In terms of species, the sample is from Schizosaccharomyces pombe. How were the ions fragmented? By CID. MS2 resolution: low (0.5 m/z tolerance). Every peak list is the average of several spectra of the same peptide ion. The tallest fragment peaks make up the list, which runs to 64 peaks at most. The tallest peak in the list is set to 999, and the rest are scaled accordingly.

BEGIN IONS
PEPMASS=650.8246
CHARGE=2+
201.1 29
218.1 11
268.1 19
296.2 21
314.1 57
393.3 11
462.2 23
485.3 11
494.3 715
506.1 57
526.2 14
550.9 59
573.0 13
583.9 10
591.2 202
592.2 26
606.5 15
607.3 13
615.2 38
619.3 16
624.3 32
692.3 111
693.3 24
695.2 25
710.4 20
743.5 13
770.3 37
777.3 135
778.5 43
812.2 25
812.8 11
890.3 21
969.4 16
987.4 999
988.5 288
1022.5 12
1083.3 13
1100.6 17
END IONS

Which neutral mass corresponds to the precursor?
M = (m/z − 1.00728) × 2 = 1299.635 Da.

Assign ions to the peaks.
218.1 → y2 +AK
462.2 → y4 +ED
591.2 → y5 +E
777.3 → y6 +W
890.3 → y7 +L
987.4 → y8 +P
494.3 → y8²⁺
550.9 → y9²⁺ +I
314.1 → b3 +EAI
969.4 → y8-H2O
692.3 → b6-H2O
592.2 → y5+i
693.3 → b6-H2O+i
988.5 → y8+i

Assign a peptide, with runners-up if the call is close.
EAIPLWEEDAK (very strong)